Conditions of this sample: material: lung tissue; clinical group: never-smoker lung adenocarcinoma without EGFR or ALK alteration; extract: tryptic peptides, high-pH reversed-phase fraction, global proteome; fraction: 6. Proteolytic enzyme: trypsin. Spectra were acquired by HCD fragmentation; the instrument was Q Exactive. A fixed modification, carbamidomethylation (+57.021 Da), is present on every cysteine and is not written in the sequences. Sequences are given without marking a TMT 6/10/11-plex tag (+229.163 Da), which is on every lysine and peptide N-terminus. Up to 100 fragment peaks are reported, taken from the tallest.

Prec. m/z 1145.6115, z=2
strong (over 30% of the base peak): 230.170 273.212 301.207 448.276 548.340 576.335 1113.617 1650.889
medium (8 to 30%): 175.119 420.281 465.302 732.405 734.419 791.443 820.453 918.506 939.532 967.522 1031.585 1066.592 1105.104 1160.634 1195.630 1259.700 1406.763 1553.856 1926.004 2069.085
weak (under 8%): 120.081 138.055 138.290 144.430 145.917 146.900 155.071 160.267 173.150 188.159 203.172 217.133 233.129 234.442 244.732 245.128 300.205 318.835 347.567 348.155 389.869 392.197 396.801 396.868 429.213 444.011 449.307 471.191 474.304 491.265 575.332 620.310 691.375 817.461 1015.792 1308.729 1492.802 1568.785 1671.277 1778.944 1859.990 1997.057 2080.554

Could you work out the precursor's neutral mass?
M = (m/z − 1.00728) × 2 = 2289.208 Da.

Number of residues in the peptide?
Residues: 17.

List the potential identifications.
{"AFQPFFVELTM[Oxidation]PYSVIR": "high"}

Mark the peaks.
120.081 → imm. F
175.119 → y1
217.133 → internal PF-CO
230.170 → tag ion
245.128 → internal PF
273.212 → a1
301.207 → b1
348.155 → internal PYS
392.197 → internal PFF
420.281 → a2
448.276 → b2
474.304 → y4
491.265 → internal PFFV
548.340 → a3
576.335 → b3
620.310 → internal PFFVE
734.419 → y6
817.461 → y7-CH4SO
820.453 → b5
918.506 → y8-CH4SO
939.532 → a6
967.522 → b6
1031.585 → y9-CH4SO
1066.592 → b7
1113.617 → precursor-CH4SO++
1160.634 → y10-CH4SO
1195.630 → b8
1259.700 → y11-CH4SO
1308.729 → b9
1406.763 → y12-CH4SO
1492.802 → b11-CH4SO
1650.889 → y14-CH4SO
1778.944 → y15-CH4SO
1926.004 → y16-CH4SO

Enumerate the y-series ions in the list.
y1, y4 and y6.

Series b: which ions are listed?
b1, b2, b3, b5, b6, b7, b8 and b9.